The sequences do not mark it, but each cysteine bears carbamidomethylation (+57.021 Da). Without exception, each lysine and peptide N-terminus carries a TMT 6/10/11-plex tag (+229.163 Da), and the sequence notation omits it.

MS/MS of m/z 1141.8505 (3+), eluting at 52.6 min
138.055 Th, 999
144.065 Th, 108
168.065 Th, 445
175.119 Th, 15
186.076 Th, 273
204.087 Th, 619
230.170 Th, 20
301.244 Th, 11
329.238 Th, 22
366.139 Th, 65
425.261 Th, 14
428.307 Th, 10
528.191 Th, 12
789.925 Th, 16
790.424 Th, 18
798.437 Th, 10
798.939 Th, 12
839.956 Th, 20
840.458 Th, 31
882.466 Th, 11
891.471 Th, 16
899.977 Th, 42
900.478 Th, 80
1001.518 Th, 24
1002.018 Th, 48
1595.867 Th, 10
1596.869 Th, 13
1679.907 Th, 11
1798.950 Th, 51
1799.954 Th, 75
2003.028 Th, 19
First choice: VVN[Glycan:HexNAc5Hex5]STTGPGEHLR isolated at M+2 - very likely, 90%
PTMs: an N-glycan of composition HexNAc5Hex5 on N3
Share of listed intensity explained: 95%
Bonds covered: 4 of 12
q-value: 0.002
Taxon: Mus musculus
Neutral mass: 3422.530 Da (M+2 peak)
Order taken from the database: N3-E10, H11-L12
Annotated peaks:
138.055 Th, 999 [HexNAc fragment oxonium]
144.065 Th, 108 [HexNAc fragment oxonium]
168.065 Th, 445 [HexNAc-2H2O oxonium]
175.119 Th, 15 [y1]
186.076 Th, 273 [HexNAc-H2O oxonium]
204.087 Th, 619 [HexNAc oxonium]
230.170 Th, 20 [intact tag]
301.244 Th, 11 [a1]
329.238 Th, 22 [b1]
366.139 Th, 65 [HexHexNAc oxonium]
425.261 Th, 14 [y3]
428.307 Th, 10 [b2]
528.191 Th, 12 [Hex2HexNAc oxonium]
789.925 Th, 16 [?]
790.424 Th, 18 [?]
798.437 Th, 10 [Y0^2]
798.939 Th, 12 [Y0^2 13C]
839.956 Th, 20 [?]
840.458 Th, 31 [?]
882.466 Th, 11 [?]
891.471 Th, 16 [?]
899.977 Th, 42 [Y1^2]
900.478 Th, 80 [Y1^2 13C]
1001.518 Th, 24 [Y2^2]
1002.018 Th, 48 [Y2^2 13C]
1595.867 Th, 10 [Y0]
1596.869 Th, 13 [Y0 13C]
1679.907 Th, 11 [?]
1798.950 Th, 51 [Y1]
1799.954 Th, 75 [Y1 13C]
2003.028 Th, 19 [?]

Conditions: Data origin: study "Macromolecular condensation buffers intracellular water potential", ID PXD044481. The biological material was derived from Mus musculus. Conditions of this sample: material: primary lung fibroblasts; tmt channels: control, hypoosmotic, hyperosmotic, low temperature, high temperature (duplicates) mixed in one run. The proteins were cleaved with trypsin. The fragmentation method was HCD, and the measurements were made on Q Exactive.